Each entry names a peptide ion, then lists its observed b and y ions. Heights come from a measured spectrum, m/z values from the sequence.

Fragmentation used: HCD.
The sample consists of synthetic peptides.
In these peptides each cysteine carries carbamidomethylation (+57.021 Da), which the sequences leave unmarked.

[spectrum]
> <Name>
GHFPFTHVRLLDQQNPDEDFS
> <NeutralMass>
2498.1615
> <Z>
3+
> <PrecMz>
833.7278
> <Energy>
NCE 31
106.05 : 3.2 y1
195.09 : 100.0 b2
253.12 : 30.4 y2
342.16 : 89.1 b3
368.15 : 1.6 y3
412.70 : 1.9 b7++
540.28 : 2.9 b9++
596.82 : 6.2 b10++
653.36 : 2.5 b11++
709.27 : 27.0 y6
710.88 : 22.1 b12++
774.91 : 19.1 b13++
824.38 : 2.5 b7
838.94 : 28.6 b14++
895.96 : 99.7 b15++
923.45 : 3.4 b8
1002.00 : 16.9 b17++
1066.52 : 8.9 b18++
1124.03 : 47.5 b19++
1420.75 : 8.4 b12

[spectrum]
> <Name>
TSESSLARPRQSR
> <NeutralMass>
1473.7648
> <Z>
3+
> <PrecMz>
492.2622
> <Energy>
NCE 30
175.12 : 19.8 y1
189.09 : 40.7 b2
262.15 : 3.1 y2
322.19 : 14.1 y5++
435.75 : 7.4 y7++
535.81 : 33.8 y9++
579.33 : 76.3 y10++
643.85 : 100.0 y11++
687.37 : 83.8 y12++

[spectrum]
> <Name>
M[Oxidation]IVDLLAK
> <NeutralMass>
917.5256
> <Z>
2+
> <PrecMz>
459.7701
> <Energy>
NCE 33
147.11 : 40.0 y1
218.15 : 63.2 y2
261.13 : 18.1 b2
329.71 : 2.8 y6++
331.23 : 31.2 y3
360.20 : 10.4 b3
444.32 : 36.2 y4
475.22 : 8.1 b4
559.34 : 49.4 y5
588.31 : 4.6 b5
658.41 : 100.0 y6
701.39 : 0.5 b6
771.50 : 13.4 y7

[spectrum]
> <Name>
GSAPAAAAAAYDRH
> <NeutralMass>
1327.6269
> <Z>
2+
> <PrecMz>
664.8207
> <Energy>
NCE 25
145.06 : 0.7 b2
156.08 : 4.9 y1
216.10 : 1.0 b3
312.18 : 5.1 y2
313.15 : 2.6 b4
384.19 : 4.0 b5
402.19 : 0.2 y7++
427.20 : 3.2 y3
437.71 : 0.5 y8++
455.22 : 6.2 b6
473.23 : 3.5 y9++
508.75 : 1.3 y10++
526.26 : 5.7 b7
557.28 : 100.0 y11++
587.29 : 0.2 b13++
590.27 : 8.5 y4
592.79 : 13.9 y12++
597.30 : 4.3 b8
636.31 : 1.0 y13++
661.31 : 14.6 y5
668.34 : 2.8 b9
732.34 : 18.1 y6
739.37 : 1.5 b10
803.38 : 21.6 y7
874.42 : 20.2 y8
902.44 : 0.4 b11
945.45 : 10.9 y9
1016.49 : 5.3 y10
1113.54 : 7.8 y11
1173.56 : 2.3 b13
1184.58 : 0.3 y12

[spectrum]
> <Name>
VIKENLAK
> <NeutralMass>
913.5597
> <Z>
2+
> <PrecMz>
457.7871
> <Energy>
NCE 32
147.11 : 40.6 y1
213.16 : 11.8 b2
351.71 : 12.7 y6++
574.32 : 22.1 y5
702.41 : 100.0 y6
815.50 : 12.6 y7

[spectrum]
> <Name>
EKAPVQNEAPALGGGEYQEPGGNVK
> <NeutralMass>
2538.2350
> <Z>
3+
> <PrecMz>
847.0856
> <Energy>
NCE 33
147.11 : 8.5 y1
246.18 : 4.0 y2
360.22 : 6.8 y3
448.73 : 5.1 b8++
484.25 : 8.1 b9++
571.32 : 100.0 y6
653.34 : 5.4 b13++
700.36 : 22.3 y7
767.40 : 5.8 b7
786.89 : 11.0 y16++
828.42 : 15.0 y8
886.93 : 5.9 y18++
896.45 : 12.4 b8
967.48 : 17.0 b9
991.48 : 17.0 y9
1120.53 : 6.8 y10
1135.57 : 8.3 b11
1177.55 : 9.7 y11
1234.57 : 7.6 y12
1291.59 : 28.4 y13
1572.77 : 5.6 y16

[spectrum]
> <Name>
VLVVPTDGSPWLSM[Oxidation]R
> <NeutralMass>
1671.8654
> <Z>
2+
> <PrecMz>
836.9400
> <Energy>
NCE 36
175.12 : 4.7 y1
213.16 : 100.0 b2
312.23 : 37.8 b3
409.19 : 3.1 y3
411.30 : 1.1 b4
522.27 : 1.8 y4
631.80 : 3.0 y11++
708.35 : 1.0 y5
805.40 : 9.2 y6
892.43 : 1.1 y7
949.46 : 6.3 y8
1064.48 : 4.0 y9
1165.53 : 3.9 y10
1262.58 : 14.2 y11
1361.65 : 0.8 y12
1460.72 : 0.5 y13

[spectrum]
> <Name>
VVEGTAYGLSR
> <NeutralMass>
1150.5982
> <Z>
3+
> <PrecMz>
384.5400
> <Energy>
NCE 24
175.12 : 14.3 y1
199.14 : 9.3 b2
262.15 : 29.7 y2
375.24 : 18.1 y3
384.21 : 9.0 y7++
385.21 : 15.0 b4
432.26 : 100.0 y4
595.32 : 30.2 y5
666.36 : 6.7 y6